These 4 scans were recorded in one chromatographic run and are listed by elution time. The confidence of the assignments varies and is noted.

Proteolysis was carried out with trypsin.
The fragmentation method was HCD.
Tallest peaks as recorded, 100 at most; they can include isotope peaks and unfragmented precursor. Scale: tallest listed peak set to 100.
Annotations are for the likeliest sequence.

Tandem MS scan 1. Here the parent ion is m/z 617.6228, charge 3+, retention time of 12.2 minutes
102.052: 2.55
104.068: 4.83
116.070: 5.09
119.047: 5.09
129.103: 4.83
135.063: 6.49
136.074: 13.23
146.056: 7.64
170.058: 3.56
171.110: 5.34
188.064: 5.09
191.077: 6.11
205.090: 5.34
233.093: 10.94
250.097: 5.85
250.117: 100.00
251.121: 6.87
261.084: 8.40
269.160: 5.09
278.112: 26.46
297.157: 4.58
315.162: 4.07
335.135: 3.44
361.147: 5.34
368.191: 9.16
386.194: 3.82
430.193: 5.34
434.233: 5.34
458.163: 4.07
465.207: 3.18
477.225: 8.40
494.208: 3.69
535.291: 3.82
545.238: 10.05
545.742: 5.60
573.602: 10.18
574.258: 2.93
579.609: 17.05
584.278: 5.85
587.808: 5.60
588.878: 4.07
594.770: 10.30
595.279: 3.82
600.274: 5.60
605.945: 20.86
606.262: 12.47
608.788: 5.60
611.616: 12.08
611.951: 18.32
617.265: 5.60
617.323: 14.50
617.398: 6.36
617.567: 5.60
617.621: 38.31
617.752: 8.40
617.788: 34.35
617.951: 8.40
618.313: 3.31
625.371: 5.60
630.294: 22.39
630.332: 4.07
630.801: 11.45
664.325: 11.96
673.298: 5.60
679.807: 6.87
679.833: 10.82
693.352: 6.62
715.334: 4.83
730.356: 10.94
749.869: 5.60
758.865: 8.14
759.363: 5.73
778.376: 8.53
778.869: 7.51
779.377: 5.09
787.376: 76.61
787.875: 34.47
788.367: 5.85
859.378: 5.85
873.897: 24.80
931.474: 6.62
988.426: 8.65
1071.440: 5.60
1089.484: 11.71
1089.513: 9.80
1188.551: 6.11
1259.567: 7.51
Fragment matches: 477.225 y3, 715.334 y5, 859.378 y7, 430.193 y7^2, 988.426 y8, 1089.484 y9, 545.238 y9^2, 1188.551 y10, 594.770 y10^2, 1259.567 y11, 630.294 y11^2, 679.833 y12^2, 730.356 y13^2, 758.865 y14^2, 787.376 y15^2, 579.609 y16^3, 278.112 b2, 335.135 b3, 749.869 y14-18^2, 778.376 y15-18^2, 261.084 b2-17, 574.258 b6-18, 250.117 a2, 611.616 parent-18^3, 611.951 parent-17^3, 617.621 parent^3, 136.074 imm Y, 251.121 a2 M+1, 545.742 y9^2 M+1, 617.951 parent^3 M+1, 630.801 y11^2 M+1, 759.363 y14^2 M+1, 787.875 y15^2 M+1
Best hit: NYGGTVAVTESGHTC(cam)QR(me) (0.85)
Bond coverage: 12 of 16
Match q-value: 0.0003
Order taken from the database: S11-G12, H13-T14, C15-R17

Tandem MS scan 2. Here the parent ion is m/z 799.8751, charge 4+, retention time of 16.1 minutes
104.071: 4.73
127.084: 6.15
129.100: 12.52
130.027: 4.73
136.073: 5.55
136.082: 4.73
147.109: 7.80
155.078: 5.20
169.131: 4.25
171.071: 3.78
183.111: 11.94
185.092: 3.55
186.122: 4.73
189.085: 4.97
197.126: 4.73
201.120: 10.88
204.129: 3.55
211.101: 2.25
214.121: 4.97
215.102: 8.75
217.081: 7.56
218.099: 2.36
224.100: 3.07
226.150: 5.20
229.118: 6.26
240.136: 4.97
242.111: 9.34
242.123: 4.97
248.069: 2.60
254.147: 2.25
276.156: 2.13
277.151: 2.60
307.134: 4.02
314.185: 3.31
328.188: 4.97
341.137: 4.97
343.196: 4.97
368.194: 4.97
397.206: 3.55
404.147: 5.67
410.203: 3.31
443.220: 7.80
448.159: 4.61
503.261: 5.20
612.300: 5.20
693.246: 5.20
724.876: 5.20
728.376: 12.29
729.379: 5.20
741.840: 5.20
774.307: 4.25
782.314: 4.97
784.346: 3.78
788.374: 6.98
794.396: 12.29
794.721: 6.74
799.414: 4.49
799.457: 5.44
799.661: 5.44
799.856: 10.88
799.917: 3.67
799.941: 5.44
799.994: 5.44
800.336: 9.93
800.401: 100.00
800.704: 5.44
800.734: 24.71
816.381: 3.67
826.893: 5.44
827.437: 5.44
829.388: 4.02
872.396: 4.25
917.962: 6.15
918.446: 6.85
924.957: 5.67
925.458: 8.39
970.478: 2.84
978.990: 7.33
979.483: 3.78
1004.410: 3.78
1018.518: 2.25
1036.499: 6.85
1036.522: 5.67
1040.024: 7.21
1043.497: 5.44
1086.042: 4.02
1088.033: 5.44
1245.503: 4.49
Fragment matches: 503.261 y5, 728.376 y7, 741.840 y14^2, 826.893 y16^2, 924.957 y18^2, 217.081 b2, 448.159 b5, 129.100 y1-18, 186.122 y2-18, 314.185 y3-18, 1086.042 y22-18^2, 774.307 b8-18, 189.085 a2, 729.379 y7 M+1, 925.458 y18^2 M+1
Best hit: SEGSSC(cam)ALESPGSVPVGIC(pam)HGSLGEPQGNQGK (0.35)

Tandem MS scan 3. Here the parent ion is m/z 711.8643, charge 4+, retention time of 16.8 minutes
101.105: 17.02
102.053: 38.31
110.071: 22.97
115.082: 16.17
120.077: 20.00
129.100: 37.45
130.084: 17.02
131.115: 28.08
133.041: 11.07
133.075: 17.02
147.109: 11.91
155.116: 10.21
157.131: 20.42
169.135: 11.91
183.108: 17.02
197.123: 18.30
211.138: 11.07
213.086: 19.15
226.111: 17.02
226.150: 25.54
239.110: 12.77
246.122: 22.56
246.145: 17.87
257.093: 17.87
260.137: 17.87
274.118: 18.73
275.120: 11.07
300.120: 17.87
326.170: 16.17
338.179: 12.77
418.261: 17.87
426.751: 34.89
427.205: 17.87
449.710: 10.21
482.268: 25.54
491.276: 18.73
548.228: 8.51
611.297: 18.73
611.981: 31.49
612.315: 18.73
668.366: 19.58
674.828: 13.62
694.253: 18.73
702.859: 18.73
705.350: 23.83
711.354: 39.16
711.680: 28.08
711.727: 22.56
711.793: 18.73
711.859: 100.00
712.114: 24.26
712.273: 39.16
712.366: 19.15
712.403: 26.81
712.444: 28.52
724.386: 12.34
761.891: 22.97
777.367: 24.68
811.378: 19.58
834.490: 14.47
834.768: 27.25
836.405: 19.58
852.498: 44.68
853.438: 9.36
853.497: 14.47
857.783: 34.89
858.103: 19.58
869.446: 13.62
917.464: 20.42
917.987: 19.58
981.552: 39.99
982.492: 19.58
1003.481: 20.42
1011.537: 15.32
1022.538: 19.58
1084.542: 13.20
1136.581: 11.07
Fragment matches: 418.261 y4, 852.498 y8, 426.751 y8^2, 981.552 y9, 491.276 y9^2, 761.891 y14^2, 917.464 y17^2, 611.981 y17^3, 1022.538 y19^2, 857.783 y24^3, 274.118 b2, 449.710 b8^2, 705.350 b13^2, 811.378 b15^2, 130.084 y1-17, 834.490 y8-18, 482.268 y9-18^2, 711.859 parent^4, 300.120 int DSP, 326.170 int PDL, 110.071 imm H, 612.315 y17^3 M+1, 712.114 parent^4 M+1, 712.366 parent^4 M+2, 853.497 y8 M+1
Best hit: LC(cam)AGC(cam)PK(me)PIPVDSPDLEEPLSHSIAK (0.35)

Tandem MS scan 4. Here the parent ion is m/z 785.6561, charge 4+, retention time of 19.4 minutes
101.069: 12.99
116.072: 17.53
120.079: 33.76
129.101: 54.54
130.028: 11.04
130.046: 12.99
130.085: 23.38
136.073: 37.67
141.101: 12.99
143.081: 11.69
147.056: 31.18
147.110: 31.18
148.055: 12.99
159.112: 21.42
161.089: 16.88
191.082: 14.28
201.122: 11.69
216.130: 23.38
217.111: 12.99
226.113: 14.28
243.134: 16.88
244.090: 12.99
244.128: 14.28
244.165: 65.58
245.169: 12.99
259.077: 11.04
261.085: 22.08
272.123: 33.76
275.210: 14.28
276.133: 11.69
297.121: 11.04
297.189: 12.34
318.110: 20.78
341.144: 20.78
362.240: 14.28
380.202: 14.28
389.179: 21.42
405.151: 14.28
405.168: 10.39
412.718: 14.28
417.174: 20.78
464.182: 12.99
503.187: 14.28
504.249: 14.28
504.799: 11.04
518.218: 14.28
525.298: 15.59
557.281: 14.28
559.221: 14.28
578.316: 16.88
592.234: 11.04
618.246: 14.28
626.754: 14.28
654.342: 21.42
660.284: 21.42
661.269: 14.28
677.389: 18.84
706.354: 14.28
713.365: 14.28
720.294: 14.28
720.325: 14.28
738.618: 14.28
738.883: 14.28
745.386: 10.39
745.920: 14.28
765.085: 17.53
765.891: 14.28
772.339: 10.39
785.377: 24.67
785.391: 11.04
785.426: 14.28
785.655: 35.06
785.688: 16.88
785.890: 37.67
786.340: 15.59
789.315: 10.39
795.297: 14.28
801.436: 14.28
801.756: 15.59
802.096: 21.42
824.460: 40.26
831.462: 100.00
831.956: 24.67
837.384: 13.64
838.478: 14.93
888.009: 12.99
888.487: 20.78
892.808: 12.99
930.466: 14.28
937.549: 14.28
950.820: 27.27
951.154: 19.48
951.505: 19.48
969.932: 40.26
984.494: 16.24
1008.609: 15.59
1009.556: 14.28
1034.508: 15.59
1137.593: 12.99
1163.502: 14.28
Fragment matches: 147.110 y1, 275.210 y2, 362.240 y3, 578.316 y5, 677.389 y6, 824.460 y7, 937.549 y8, 504.799 y9^2, 1137.593 y10, 831.462 y15^2, 888.009 y16^2, 892.808 y23^3, 950.820 y24^3, 713.365 y24^4, 984.494 y25^3, 464.182 b4, 592.234 b5, 720.294 b6, 130.085 y1-17, 272.123 b3-18, 161.089 a2, 120.079 imm F, 831.956 y15^2 M+1, 951.154 y24^3 M+1
Best hit: STTC(pam)QQQM(ox)QELLPAKDIEALFVSESKK (0.90)
Bond coverage: 16 of 26
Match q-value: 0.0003
Order taken from the database: S1-T2, Q7-L11, P13-I17, S23-E24